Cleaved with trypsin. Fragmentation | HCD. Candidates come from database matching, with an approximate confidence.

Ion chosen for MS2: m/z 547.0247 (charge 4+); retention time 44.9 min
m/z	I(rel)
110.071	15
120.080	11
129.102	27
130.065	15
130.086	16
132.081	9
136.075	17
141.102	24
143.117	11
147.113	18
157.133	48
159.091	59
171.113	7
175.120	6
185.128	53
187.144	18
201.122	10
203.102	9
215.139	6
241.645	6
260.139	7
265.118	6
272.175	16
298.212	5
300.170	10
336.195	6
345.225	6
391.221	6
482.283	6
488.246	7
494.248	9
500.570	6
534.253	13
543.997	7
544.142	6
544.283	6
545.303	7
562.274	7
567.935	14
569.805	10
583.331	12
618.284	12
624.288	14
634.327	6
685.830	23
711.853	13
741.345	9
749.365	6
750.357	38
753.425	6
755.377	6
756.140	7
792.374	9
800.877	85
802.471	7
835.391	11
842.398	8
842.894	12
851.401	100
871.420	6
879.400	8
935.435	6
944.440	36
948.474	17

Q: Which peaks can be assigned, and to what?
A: y1+ +R 175.120, y3+ +IG 345.225, y4+ +H 482.283, y4++ 241.645, y5+ +T 583.331, y10++ 569.805, y11++ +E 634.327, y12++ +C 685.830, y13++ +E 750.357, y13+++ 500.570, y14++ +T 800.877, y14+++ 534.253, y15++ +T 851.401, y15+++ 567.935, y16++ +W 944.440, b2+ +IA 185.128, b3+ +I 298.212, y13-H2O++ 741.345, y15-H2O++ 842.398, y15-NH3++ 842.894, y16-H2O++ 935.435, a2+ 157.133, AV-CO internal 143.117, AV internal 171.113, VT internal 201.122, TT internal 203.102, IW-CO internal 272.175, IW internal 300.170, imm. H 110.071, imm. W 159.091

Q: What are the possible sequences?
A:
  IAIWTTECENRDAVTHIGR (0.99)